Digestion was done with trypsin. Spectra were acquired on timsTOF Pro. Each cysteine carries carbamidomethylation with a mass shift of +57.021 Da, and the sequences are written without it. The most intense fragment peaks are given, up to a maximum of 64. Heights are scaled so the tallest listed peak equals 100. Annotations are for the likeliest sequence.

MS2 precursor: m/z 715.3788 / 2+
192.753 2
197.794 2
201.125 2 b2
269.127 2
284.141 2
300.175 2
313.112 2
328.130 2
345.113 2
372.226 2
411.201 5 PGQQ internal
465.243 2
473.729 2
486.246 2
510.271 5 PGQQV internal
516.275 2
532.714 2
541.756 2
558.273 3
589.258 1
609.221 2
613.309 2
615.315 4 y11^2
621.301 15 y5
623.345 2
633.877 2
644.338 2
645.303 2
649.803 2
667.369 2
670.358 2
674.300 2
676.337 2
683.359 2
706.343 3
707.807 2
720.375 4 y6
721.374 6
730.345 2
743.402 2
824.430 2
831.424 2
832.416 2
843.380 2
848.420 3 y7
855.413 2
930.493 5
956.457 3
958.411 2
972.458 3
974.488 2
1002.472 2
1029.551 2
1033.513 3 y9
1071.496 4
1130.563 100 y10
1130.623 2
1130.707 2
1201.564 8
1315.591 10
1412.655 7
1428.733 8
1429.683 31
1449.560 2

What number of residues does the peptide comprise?
Peptide length = 13 residues.

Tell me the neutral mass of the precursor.
It is 1428.743 Da, since (m/z − 1.00728) × 2 gives that value.

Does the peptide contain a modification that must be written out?
No, there is none to report.

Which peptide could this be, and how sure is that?
TVVPGQQVSLNCK
Conf.: 99%

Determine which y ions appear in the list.
y5, y6, y7, y9, y10 and y11.

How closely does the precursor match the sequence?
Referenced to the computed m/z of 715.3770, the error is +2.5 ppm.

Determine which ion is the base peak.
The signal at m/z 1130.563 corresponds to y10, namely the last 10 residues (PGQQVSLNCK), charge 1+.

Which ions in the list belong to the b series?
b2.